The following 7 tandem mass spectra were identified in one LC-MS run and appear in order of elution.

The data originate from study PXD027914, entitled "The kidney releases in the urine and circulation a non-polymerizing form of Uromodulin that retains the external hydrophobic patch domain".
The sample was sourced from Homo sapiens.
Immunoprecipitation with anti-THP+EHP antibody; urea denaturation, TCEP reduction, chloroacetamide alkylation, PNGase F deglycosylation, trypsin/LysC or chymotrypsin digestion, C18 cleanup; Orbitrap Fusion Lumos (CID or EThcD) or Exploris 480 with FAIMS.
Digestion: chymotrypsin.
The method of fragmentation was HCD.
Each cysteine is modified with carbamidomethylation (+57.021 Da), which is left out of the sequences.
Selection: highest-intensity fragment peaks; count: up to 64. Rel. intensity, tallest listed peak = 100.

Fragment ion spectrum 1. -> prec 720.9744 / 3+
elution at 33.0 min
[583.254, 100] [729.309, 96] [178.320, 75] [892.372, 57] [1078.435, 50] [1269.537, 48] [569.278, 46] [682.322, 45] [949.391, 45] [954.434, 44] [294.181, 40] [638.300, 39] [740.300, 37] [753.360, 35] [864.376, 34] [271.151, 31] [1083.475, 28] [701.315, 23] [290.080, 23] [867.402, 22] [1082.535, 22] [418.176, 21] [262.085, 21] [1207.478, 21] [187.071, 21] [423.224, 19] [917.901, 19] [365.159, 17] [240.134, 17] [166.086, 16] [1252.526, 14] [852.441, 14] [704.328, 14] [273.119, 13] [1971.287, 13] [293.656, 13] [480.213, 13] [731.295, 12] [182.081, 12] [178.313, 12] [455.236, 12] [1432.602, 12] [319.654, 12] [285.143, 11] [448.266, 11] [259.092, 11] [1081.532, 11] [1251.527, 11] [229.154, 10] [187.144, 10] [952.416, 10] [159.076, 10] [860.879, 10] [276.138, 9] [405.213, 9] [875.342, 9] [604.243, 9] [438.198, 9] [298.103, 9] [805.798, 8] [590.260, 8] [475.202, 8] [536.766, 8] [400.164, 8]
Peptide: RNPSNCYGEESNAVCEKF, 0.99
Calculated mass: 2159.9001 Da; Taxon: Bos taurus; Residues the ladder does not order: R1-N2, P3-S4
Peaks accounted for: y4 = 583.254, b6 = 729.309, b7 = 892.372, b9 = 1078.435, y11 = 1269.537, b5 = 569.278, y5 = 682.322, b8 = 949.391, y8 = 954.434, y2 = 294.181, b13^2 = 740.300, y6 = 753.360, a7 = 864.376, b2 = 271.151, y9 = 1083.475, a6 = 701.315, internal CE = 290.080, y7 = 867.402, internal CEK = 418.176, internal CE-28 = 262.085, b10 = 1207.478, internal GE = 187.071, y3 = 423.224, b6^2 = 365.159, y1 = 166.086, y11-18 iso1 = 1252.526, internal SNA = 273.119, b13-18^2 = 731.295, b4 = 455.236, y12 = 1432.602, b5^2 = 285.143, internal EE = 259.092, y11-18 = 1251.527, internal GE-28 = 159.076, b5-18^2 = 276.138, y3-18 = 405.213, b7-17 = 875.342, b10^2 = 604.243, b8^2 = 475.202, internal CEK-18 = 400.164

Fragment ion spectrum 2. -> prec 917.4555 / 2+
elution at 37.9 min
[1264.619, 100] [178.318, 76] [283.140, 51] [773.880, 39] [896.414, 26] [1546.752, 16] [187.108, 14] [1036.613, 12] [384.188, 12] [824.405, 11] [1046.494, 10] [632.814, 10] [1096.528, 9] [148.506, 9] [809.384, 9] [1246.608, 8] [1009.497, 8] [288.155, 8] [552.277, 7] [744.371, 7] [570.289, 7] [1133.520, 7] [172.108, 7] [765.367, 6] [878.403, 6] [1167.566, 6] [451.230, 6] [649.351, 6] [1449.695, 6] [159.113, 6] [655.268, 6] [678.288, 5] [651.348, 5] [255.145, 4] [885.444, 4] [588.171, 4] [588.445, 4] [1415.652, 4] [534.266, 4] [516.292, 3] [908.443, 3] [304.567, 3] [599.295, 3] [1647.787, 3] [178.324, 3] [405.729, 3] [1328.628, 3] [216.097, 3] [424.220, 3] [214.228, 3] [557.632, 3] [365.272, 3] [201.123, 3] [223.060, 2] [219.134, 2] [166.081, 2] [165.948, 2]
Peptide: SVTPGQPASISCKSSQSL, 0.99
Calculated mass: 1832.8938 Da; Residues the ladder does not order: S1-V2, G5-Q6, K13-Q16, S17-L18
Peaks accounted for: y12 = 1264.619, internal PGQ = 283.140, y15^2 = 773.880, y8 = 896.414, y15 = 1546.752, b2 = 187.108, internal TPGQ = 384.188, y16^2 = 824.405, y12^2 = 632.814, y10 = 1096.528, y7 = 809.384, y12-18 = 1246.608, y9 = 1009.497, b3 = 288.155, b6-18 = 552.277, b6 = 570.289, y15-17^2 = 765.367, y8-18 = 878.403, y11 = 1167.566, internal PGQPA = 451.230, y6 = 649.351, y14 = 1449.695, a2 = 159.113, precursor-18^2 = 908.443, y16 = 1647.787, internal SQ = 216.097, b5-18 = 424.220, y2-18 = 201.123, y2 = 219.134

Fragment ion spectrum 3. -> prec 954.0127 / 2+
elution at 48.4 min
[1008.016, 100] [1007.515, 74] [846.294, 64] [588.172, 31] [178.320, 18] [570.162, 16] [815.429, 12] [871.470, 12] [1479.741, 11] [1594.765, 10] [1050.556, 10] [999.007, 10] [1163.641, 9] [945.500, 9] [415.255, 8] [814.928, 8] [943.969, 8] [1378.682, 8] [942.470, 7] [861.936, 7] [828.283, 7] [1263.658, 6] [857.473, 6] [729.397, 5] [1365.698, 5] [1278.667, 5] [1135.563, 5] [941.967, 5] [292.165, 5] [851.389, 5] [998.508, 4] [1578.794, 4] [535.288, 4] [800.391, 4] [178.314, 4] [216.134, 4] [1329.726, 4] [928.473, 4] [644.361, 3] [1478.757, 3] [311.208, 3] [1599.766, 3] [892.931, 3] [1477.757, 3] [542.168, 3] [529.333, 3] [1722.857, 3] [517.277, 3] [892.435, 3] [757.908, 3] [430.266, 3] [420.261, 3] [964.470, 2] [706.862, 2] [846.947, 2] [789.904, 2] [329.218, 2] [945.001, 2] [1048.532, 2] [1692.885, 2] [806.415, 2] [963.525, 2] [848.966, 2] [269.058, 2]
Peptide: SKLTVDKSRWQQGNIF, 0.99
Calculated mass: 1906.0061 Da; Taxon: Homo sapiens; Residues the ladder does not order: S1-K2, W10-Q11
Peaks accounted for: b14^2 iso1 = 815.429, b15^2 = 871.470, precursor-17^2 = 945.500, b14^2 = 814.928, y11 = 1378.682, y10 = 1263.658, b12^2 = 729.397, y9 = 1135.563, y13 = 1578.794, b2 = 216.134, b11 = 1329.726, b6 = 644.361, y12 iso1 = 1478.757, b3-18 = 311.208, y12 = 1477.757, b5 = 529.333, y7 = 892.435, b13^2 = 757.908, b4 = 430.266, y13^2 = 789.904, b3 = 329.218, precursor-18^2 = 945.001, y8 = 1048.532, b14-17^2 = 806.415

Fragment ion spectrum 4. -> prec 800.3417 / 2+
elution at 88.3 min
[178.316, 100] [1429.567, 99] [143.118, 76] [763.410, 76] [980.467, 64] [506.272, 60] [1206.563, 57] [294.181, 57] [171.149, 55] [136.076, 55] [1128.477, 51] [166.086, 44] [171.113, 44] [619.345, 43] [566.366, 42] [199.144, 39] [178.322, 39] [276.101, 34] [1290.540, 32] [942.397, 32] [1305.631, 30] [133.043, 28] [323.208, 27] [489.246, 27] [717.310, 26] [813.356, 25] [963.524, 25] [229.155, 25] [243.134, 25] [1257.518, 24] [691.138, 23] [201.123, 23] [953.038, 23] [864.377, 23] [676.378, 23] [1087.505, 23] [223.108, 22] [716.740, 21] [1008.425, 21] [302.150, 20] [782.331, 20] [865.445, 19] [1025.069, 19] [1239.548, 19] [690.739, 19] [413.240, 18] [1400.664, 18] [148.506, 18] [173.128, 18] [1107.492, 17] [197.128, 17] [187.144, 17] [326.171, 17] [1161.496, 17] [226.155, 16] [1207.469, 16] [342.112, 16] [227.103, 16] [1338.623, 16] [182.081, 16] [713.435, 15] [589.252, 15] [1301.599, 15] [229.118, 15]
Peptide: AVGDEWERMSESGF, 0.99
Calculated mass: 1598.6671 Da; Taxon: Homo sapiens; Residues the ladder does not order: A1-V2, G3-D4, R8-S10
Peaks accounted for: y12 = 1429.567, a2 = 143.118, y9 = 1128.477, y1 = 166.086, b2 = 171.113, b11 = 1290.540, y8 = 942.397, y7 = 813.356, y10 = 1257.518, y2 = 223.108, b10 = 1161.496

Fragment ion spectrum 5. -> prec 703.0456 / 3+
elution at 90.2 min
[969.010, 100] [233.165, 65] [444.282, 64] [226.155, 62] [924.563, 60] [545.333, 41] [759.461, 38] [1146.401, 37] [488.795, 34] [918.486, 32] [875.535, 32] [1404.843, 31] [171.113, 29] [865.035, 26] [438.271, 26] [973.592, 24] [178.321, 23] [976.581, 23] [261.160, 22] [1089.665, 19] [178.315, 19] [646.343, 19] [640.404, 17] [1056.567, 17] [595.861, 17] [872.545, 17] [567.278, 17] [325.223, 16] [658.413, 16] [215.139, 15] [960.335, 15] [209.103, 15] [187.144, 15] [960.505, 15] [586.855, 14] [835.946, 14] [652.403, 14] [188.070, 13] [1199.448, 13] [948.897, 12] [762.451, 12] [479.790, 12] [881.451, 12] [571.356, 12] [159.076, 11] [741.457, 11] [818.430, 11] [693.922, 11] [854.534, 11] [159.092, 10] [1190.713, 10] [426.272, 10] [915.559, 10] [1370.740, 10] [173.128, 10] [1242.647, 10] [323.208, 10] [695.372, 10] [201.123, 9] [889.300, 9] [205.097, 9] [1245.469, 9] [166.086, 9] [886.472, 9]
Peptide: AVTSILRVAAEDWKKGDTF, 0.90
Calculated mass: 2106.1110 Da; Taxon: Homo sapiens; Residues the ladder does not order: A1-V2, S4-I5, L6-R7, V8-D12, K15-T18
Peaks accounted for: y17^2 = 969.010, y16^2 = 918.486, b2 = 171.113, y17^3 = 646.343, y5 = 567.278, y17-17^2 = 960.505, y7 = 881.451, b7 = 741.457, y14^2 = 818.430, imm. W = 159.092, y6 = 695.372, y1 = 166.086

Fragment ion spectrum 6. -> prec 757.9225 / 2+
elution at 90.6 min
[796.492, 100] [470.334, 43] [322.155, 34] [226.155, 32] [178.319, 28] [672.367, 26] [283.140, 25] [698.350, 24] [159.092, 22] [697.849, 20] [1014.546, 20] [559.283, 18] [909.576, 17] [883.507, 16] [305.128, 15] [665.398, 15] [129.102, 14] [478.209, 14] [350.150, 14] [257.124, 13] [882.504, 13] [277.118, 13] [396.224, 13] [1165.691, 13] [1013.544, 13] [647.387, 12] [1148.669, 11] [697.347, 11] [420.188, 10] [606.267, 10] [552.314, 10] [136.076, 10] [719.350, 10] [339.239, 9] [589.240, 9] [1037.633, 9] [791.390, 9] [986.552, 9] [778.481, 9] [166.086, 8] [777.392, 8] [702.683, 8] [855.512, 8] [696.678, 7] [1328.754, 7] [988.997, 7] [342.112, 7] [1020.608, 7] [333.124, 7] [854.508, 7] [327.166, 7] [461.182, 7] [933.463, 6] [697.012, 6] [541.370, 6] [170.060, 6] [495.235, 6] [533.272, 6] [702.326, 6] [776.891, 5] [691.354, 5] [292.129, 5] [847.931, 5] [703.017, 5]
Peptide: WYQQLPGTAPKLL, 0.99
Calculated mass: 1513.8293 Da; Residues the ladder does not order: P6-T8, P10-L13
Peaks accounted for: y8 = 796.492, y4 = 470.334, a2 = 322.155, internal PK = 226.155, imm. W = 159.092, y9 = 909.576, b3 = 478.209, b2 = 350.150, internal QQ = 257.124, internal QLPG = 396.224, y11 = 1165.691, y11-17 = 1148.669, internal YQQ = 420.188, b4 = 606.267, internal PGTAPK = 552.314, imm. Y = 136.076, b5 = 719.350, internal PKL = 339.239, b4-17 = 589.240, y10 = 1037.633, y8-18 = 778.481, y12 = 1328.754, y10-17 = 1020.608, internal PGTA = 327.166, b3-17 = 461.182, y5 = 541.370, internal YQQL = 533.272, b5-17 = 702.326, a5 = 691.354, internal YQ = 292.129

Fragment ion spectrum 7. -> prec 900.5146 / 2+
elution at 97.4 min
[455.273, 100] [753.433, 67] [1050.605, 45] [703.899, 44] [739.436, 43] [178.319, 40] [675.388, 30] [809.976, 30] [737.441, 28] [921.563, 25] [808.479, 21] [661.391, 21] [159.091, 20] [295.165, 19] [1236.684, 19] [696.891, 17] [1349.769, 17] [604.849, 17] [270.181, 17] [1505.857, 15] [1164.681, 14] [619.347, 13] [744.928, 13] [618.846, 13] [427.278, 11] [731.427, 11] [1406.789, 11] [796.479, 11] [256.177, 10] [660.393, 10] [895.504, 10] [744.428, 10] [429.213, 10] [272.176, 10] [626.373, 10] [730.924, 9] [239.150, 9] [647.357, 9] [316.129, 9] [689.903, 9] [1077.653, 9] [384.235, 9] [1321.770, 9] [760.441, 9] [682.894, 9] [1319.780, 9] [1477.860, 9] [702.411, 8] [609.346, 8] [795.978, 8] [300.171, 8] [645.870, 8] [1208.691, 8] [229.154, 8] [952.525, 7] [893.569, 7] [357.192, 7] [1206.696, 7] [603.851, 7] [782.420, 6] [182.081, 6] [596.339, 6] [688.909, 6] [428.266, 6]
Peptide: VRQAPGKGLEWIGIIY, 0.99
Calculated mass: 1799.0094 Da; Residues the ladder does not order: V1-R2, P5-G6, G8-G13
Peaks accounted for: b4 = 455.273, b14^2 = 753.433, b15^2 = 809.976, b7 = 737.441, imm. W = 159.091, y2 = 295.165, b13^2 = 696.891, b14 = 1505.857, b14-18^2 iso1 = 744.928, a4 = 427.278, b2 = 256.177, b14-18^2 = 744.428, internal LEW = 429.213, b2-17 = 239.150, b3 = 384.235, a14 = 1477.860, b6 = 609.346, internal WIG = 357.192, y1 = 182.081, y10^2 = 596.339